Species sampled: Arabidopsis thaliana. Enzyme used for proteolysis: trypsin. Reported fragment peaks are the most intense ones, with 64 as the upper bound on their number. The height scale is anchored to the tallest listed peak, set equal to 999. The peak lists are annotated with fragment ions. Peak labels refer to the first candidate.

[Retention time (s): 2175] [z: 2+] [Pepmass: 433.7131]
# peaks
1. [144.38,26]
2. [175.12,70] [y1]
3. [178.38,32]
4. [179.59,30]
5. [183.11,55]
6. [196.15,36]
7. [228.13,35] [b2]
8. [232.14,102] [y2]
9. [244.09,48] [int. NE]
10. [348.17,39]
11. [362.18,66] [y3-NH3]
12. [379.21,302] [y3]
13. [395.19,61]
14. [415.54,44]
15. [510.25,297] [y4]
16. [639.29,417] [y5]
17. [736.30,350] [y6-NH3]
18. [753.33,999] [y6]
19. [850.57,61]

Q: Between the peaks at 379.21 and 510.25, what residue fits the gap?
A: Difference 131.04, in line with methionine (M) (residue mass 131.04).

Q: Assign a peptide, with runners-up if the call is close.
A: INEMFGR, very strong

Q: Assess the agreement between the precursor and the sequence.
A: The theoretical value, m/z 433.7131, yields a relative error of 0.0 ppm.

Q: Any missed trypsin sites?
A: None.